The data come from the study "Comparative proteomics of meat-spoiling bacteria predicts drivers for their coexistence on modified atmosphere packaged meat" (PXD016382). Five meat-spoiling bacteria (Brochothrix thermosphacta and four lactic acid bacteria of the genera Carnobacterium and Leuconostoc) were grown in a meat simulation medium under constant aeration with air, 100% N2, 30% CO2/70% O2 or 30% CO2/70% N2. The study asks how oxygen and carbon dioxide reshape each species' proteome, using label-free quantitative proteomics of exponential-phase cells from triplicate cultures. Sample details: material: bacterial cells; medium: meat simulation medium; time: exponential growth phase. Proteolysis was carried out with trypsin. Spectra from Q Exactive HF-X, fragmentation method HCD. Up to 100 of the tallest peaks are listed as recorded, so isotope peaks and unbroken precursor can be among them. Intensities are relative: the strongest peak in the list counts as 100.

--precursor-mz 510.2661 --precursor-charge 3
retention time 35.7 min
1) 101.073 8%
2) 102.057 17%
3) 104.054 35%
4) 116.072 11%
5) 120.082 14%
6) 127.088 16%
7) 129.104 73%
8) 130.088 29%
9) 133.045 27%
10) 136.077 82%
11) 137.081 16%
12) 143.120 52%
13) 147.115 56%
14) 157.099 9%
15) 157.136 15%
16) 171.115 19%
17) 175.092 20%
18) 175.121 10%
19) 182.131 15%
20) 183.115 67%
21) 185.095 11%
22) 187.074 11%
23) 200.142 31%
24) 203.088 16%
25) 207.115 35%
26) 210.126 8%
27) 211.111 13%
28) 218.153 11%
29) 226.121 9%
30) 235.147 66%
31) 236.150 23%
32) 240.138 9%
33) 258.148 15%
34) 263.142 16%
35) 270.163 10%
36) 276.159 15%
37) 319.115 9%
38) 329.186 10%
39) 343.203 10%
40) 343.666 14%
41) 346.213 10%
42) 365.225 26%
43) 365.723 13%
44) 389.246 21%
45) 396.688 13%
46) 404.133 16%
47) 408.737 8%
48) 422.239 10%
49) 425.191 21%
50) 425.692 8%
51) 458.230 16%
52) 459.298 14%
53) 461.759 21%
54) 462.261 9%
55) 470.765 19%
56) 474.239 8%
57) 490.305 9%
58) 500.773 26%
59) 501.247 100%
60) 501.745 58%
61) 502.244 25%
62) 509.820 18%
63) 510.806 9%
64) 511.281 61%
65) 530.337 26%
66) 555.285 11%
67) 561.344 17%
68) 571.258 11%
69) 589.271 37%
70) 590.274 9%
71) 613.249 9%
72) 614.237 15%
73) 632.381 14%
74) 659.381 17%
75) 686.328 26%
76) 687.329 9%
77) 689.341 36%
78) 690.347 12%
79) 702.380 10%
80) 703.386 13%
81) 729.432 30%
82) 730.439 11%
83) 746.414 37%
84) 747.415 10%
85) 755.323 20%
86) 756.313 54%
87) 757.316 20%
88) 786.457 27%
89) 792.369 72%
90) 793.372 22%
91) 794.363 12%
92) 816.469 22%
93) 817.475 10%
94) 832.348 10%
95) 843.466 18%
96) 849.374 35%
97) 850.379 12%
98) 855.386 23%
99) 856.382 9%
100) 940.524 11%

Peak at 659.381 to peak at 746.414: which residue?
Gap: 87.033 | Match: serine (S) | Residue mass: 87.032

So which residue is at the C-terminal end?
Lysine, symbol K.

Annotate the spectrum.
ion	m/z
y1+ +K	147.115
y2+ +A	218.153
y3+ +Q	346.213
y4+ +L	459.298
y5+ +A	530.337
y6+ +E	659.381
y7+ +S	746.414
y8+ +P	843.466
y8++	422.239
y9+ +P	940.524
y9++	470.765
b4+	474.239
b5+ +D	589.271
b6+ +P	686.328
b6++	343.666
y1-H2O+	129.104
y1-NH3+	130.088
y2-H2O+	200.142
y3-NH3+	329.186
y9-H2O++	461.759
b5-H2O+	571.258
internal DKV	343.203
internal DKVD	458.230
immonium Q	101.073
immonium E	102.057
immonium M	104.054
y9-H2O++ M+1	462.261
b5+ M+1	590.274
b6+ M+1	687.329
y7+ M+1	747.415

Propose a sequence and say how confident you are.
1. MDKVDPPSEALQAK	99%

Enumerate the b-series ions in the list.
b4, b5 and b6.

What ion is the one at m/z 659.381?
m/z 659.381 is assigned as y6+, that is, the last 6 residues (EALQAK), charge 1+.

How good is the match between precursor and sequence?
That is an error of +10.6 ppm, since the calculated m/z is 510.2607.